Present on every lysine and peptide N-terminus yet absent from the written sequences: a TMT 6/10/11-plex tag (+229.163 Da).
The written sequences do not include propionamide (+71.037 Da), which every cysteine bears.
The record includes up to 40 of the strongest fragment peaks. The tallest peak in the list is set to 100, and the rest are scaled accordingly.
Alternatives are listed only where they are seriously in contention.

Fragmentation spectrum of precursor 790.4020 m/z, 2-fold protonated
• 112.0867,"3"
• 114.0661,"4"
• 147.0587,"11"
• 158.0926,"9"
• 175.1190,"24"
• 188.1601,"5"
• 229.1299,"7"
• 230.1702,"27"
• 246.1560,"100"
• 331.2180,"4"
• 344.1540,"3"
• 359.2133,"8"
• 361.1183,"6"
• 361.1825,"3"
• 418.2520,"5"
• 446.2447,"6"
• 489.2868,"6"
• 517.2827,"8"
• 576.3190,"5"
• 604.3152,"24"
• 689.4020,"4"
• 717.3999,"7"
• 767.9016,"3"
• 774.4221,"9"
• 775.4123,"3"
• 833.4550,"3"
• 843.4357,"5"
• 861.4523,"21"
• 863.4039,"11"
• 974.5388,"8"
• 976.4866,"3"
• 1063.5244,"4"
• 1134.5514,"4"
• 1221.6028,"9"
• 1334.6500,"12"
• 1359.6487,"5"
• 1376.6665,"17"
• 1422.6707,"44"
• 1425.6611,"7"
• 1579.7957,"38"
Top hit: T(+27.99)SASIGSLCADAR
Conf.: likely
Could also be: TS(+27.99)ASIGSLCADAR [unlikely]
Organism: Mus musculus
Observed mass: 1578.789 Da
Ion assignments (first sequence): Imm-R-17 = 112.0867 | y1-17 = 158.0926 | y1 = 175.1190 | y2-17 = 229.1299 | tag ion = 230.1702 | y2 = 246.1560 | a1 = 331.2180 | y3-17 = 344.1540 | b1 = 359.2133 | internal CAD = 361.1183 | y3 = 361.1825 | a2 = 418.2520 | b2 = 446.2447 | a3 = 489.2868 | b3 = 517.2827 | a4 = 576.3190 | b4 = 604.3152 | a5 = 689.4020 | b5 = 717.3999 | b6 = 774.4221 | a7 = 833.4550 | b7-18 = 843.4357 | b7 = 861.4523 | y8 = 863.4039 | b8 = 974.5388 | y9 = 976.4866 | y10 = 1063.5244 | y11 = 1134.5514 | y12 = 1221.6028 | b11 = 1334.6500 | precursor = 1579.7957

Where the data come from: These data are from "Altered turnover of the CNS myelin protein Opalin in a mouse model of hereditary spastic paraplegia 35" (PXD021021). The sample was obtained from Mus musculus. The sample: material: brain myelin; mixed conditions: wild type and FA2H knockout at 6, 13 and 17 months. The proteins were cleaved with trypsin. Acquired on LTQ Orbitrap Velos. Fragment peaks have been charge-reduced to 1+ wherever their charge could be determined.